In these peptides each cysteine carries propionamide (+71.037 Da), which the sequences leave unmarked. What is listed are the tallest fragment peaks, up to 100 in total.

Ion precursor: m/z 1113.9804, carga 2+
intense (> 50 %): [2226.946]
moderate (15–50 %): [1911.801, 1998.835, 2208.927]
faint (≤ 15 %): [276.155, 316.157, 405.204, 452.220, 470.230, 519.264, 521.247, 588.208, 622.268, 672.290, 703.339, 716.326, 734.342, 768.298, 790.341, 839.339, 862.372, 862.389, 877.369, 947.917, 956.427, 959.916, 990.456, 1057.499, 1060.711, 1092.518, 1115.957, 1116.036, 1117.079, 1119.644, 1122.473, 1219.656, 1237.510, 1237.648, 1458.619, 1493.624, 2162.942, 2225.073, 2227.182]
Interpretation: VESPGTYQQDPWAM[Oxidation]TDEEK, 99%
Modifications: oxidation on M14
Molecular formula: C95H139N23O37S
Backbone bonds with an ion: 11 of 18
Protein match: AH receptor-interacting protein (AIP, O00170)
Taxon: Homo sapiens
Measured neutral mass: 2225.946 Da
Order taken from the database: V1-E2, P4-G5, T6-Y7, P11-W12, M14-D16, E18-K19
Peak annotations:
  276.155 y2
  405.204 y3
  452.220 b5-H2O
  470.230 b5
  716.326 b7-H2O
  734.342 b7
  768.298 y6
  839.339 y7
  862.389 b8
  990.456 b9
  1122.473 y9
  1237.510 y10
  1493.624 y12
  1911.801 y16
  1998.835 y17
  2226.946 parent

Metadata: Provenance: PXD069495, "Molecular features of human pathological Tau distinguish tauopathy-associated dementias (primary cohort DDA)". Taxon: Homo sapiens. Experimental condition: material: cerebral cortex; clinical group: chronic traumatic encephalopathy; extract: sarkosyl-insoluble fraction. The protease used was trypsin. Run on timsTOF Pro.